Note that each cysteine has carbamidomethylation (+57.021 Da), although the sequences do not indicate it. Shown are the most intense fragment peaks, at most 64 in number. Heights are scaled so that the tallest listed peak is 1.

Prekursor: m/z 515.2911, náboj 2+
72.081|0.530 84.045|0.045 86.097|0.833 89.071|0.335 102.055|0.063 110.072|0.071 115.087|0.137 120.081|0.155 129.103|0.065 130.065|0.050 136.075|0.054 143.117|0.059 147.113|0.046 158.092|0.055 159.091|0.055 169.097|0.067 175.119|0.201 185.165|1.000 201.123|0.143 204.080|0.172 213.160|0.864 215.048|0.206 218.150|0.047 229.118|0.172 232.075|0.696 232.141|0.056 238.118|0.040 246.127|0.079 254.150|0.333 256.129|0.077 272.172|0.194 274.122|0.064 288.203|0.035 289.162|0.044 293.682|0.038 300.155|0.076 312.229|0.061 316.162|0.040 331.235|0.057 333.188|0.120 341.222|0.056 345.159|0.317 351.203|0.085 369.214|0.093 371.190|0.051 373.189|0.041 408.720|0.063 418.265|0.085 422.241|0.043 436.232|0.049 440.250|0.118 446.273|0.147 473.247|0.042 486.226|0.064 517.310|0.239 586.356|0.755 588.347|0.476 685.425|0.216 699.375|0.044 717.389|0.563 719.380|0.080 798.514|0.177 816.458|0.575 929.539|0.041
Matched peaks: [(147.11, "y1+ +K"), (218.15, "y2+ +A"), (331.24, "y3+ +L"), (418.27, "y4+ +S"), (586.36, "y6+ +PA"), (293.68, "y6++"), (685.43, "y7+ +V"), (798.51, "y8+ +L"), (232.08, "b2+ +AC"), (345.16, "b3+ +L"), (129.10, "y1-H2O+"), (201.12, "y2-NH3+"), (204.08, "a2+"), (238.12, "int. PAS-H2O"), (256.13, "int. PAS"), (369.21, "int. PASL"), (373.19, "int. CLV"), (440.25, "int. PASLA"), (72.08, "imm. V"), (86.10, "imm. L/I")]
Possible identities:
#1 ACLVPASLAK - 99%
PTMs: only the fixed ones; Molecular formula: C45H80N12O13S; Mass error: -1.2 ppm; Share of listed intensity explained: 38%; Backbone bonds with an ion: 7 of 9; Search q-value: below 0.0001; Protein: ATP-dependent DNA helicase (FRAAL3805, Q0RJ65); Taxon: Frankia alni; Neutral mass: 1028.568 Da; Stretches of unproven order: A1-C2, P5-A6
Probably mixed in: VLVEAAITGR (2+, m/z 514.81): y1+ 175.12, b2+ 213.16, y2+ 232.14, b3+ 312.23, y3+ 333.19, y4+ 446.27, y5+ 517.31, y6+ 588.35, y7+ 717.39, y8+ 816.46, y9+ 929.54

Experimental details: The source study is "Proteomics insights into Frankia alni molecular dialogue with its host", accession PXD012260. Organism: Frankia alni ACN14a. Experimental condition: strain: ACN14a. The proteins were cleaved with trypsin. MS/MS acquired on Q Exactive.